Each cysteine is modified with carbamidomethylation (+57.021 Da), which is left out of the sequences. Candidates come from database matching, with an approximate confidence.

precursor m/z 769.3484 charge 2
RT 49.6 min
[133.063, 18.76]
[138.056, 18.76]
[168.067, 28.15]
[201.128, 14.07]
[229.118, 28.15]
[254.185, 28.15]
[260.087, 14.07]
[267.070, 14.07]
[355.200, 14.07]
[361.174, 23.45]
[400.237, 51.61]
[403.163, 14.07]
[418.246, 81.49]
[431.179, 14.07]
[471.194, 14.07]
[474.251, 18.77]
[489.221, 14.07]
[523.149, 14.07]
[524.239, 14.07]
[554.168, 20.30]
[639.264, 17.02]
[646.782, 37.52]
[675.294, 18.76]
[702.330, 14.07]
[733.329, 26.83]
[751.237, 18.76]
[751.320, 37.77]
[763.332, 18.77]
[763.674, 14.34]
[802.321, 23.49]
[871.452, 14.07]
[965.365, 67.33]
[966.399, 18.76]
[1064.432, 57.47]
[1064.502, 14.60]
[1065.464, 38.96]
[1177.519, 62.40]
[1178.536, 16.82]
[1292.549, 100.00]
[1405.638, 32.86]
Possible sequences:
* DSGAGNHYYVIDIN (99%)
Modified residues: none | Molecular formula: C67H96N18O24 | Measured neutral mass: 1536.682 Da | Residues whose order the peaks leave open: D1-G3, A4-Y8
Fragment matches: y1 = 133.063, y3 = 361.174, y4 = 474.251, b3 = 260.087, b8 = 802.321, b9 = 965.365, b10 = 1064.432, b11 = 1177.519, b12 = 1292.549, b12^2 = 646.782, b13 = 1405.638, y2-17 = 229.118

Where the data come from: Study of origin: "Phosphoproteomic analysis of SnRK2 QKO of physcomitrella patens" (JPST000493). Recorded for this sample: organism: Physcomitrella patens. The sample was digested using trypsin. The spectra were recorded on TripleTOF 5600.